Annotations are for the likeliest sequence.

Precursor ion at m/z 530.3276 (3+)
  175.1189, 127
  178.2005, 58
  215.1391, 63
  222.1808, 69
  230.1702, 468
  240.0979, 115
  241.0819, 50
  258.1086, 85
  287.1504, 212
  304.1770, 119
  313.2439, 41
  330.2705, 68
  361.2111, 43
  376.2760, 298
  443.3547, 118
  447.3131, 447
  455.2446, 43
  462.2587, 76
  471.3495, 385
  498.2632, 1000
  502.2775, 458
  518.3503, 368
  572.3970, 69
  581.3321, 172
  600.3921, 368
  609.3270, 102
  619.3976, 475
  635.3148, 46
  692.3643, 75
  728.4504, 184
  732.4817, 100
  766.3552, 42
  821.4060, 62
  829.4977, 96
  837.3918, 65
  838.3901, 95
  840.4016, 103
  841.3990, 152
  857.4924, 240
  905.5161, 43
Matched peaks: [(376.28, "y1 +K(tmt)"), (447.31, "y2 +A"), (518.35, "y3 +A"), (619.40, "y4 +T"), (732.48, "y5 +L"), (471.35, "b2 +K(tmt)I"), (600.39, "b3 +E"), (728.45, "b4 +Q"), (857.49, "b5 +E"), (330.27, "a1"), (443.35, "a2"), (572.40, "a3"), (829.50, "a5"), (215.14, "LT internal"), (240.10, "EQ-H2O internal"), (258.11, "EQ internal"), (230.17, "tag ion")]
Putative IDs:
- K(tmt)IEQELTAAK(tmt) - 99%
Modifications: a TMT 6/10/11-plex tag on K1 and a TMT 6/10/11-plex tag on K10
Calculated mass: 1587.9602 Da
Error: +0.5 ppm
Bonds covered: 8 of 9
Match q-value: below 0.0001
Taxon: Mus musculus
Observed mass: 1587.961 Da
Stretches of unproven order: K1-I2

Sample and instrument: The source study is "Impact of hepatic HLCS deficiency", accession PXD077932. The biological material was derived from Mus musculus. The sample: run type: fraction series; material: liver; genotype: Hlcs floxed; time: 24 h fasted; tmt mix: eGFP-injected control and iCre-injected Hlcs liver knockout; fraction: 13. Proteolysis was carried out with trypsin. Setup: Orbitrap Fusion Lumos, HCD.